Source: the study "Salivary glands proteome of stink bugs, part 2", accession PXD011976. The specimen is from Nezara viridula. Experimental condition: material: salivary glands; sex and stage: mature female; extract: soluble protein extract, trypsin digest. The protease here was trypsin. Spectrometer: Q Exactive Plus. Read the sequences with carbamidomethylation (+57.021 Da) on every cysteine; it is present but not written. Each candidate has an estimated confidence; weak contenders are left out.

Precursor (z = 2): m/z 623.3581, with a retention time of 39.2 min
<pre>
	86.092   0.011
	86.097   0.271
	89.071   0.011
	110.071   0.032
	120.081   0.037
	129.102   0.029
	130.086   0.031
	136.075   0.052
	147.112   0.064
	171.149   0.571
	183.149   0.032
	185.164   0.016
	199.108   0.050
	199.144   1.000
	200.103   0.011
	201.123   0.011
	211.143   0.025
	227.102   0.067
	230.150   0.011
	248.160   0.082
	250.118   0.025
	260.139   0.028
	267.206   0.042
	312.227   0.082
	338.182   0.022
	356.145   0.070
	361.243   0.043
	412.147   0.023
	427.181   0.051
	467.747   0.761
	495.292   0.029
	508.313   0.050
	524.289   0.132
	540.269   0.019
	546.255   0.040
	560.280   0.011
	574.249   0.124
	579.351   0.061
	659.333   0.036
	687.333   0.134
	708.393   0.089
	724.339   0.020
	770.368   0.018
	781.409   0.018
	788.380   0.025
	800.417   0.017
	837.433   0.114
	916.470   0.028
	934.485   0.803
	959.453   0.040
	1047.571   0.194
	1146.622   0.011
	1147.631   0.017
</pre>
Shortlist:
1. VVLPEEAFITK (very high, 99%)
Elemental formula: C59H96N12O17
Explained intensity: 90%
Bond coverage: 9 of 10
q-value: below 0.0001
Protein: Inter-alpha-trypsin inhibitor heavy chain H4-like (NEZAVI_LOCUS9453, A0A9P0HD59)
Position in protein: 65-75
Marked peaks: 86.097 immonium L/I, 120.081 immonium F, 129.102 y1-H2O, 130.086 y1-NH3, 147.112 y1, 171.149 a2, 183.149 internal LP-CO, 199.108 internal PE-CO, 199.144 b2, 211.143 internal LP, 227.102 internal PE, 230.150 y2-H2O, 248.160 y2, 312.227 b3, 356.145 internal PEE, 361.243 y3, 427.181 internal PEEA, 467.747 y8++, 508.313 y4, 524.289 y9++, 574.249 internal PEEAF, 579.351 y5, 687.333 internal PEEAFI, 708.393 y6, 837.433 y7, 916.470 y8-H2O, 934.485 y8, 1047.571 y9